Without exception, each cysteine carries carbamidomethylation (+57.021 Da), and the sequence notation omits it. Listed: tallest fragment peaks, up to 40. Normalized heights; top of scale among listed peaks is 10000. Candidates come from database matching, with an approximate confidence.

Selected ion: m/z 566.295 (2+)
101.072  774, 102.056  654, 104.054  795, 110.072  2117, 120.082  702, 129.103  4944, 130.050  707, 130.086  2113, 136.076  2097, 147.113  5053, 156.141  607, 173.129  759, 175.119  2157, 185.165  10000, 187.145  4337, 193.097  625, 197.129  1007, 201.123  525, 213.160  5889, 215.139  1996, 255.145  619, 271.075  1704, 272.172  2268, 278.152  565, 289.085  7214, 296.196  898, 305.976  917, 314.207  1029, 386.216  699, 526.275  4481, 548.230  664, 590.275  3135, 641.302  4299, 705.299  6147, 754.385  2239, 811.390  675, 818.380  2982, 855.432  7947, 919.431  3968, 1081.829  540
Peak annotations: 175.119 -> y1 +R, 272.172 -> y2 +P, 386.216 -> y3 +N, 590.275 -> y5 +GM(+15.99), 705.299 -> y6 +D, 818.380 -> y7 +L, 919.431 -> y8 +T, 213.160 -> b2 +VL, 314.207 -> b3 +T, 255.145 -> y2-17, 526.275 -> y5-64, 641.302 -> y6-64, 754.385 -> y7-64, 855.432 -> y8-64, 296.196 -> b3-18, 185.165 -> a2, 187.145 -> internal LT-28, 197.129 -> internal LT-18, 215.139 -> internal LT, 104.054 -> imm(M)
Top hit: VLTLDGM(+15.99)NPR
Match probability: 0.99
Modified residues: oxidation on M7 | Explained intensity: 66% | Bond coverage: 7 of 9 | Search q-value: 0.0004 | Taxon: Homo sapiens | Precursor neutral mass: 1130.575 Da | Residues whose order the peaks leave open: V1-L2, G6-M7

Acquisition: The sample was prepared from Homo sapiens. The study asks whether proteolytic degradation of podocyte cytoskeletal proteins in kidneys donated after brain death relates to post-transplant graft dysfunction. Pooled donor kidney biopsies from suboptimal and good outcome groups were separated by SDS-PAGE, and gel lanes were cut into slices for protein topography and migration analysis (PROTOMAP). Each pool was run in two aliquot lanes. Sample details: run type: fraction series; material: kidney cortex biopsy, pooled; fraction: gel slice 13. The digestion used trypsin. The peptides were measured on Q Exactive HF.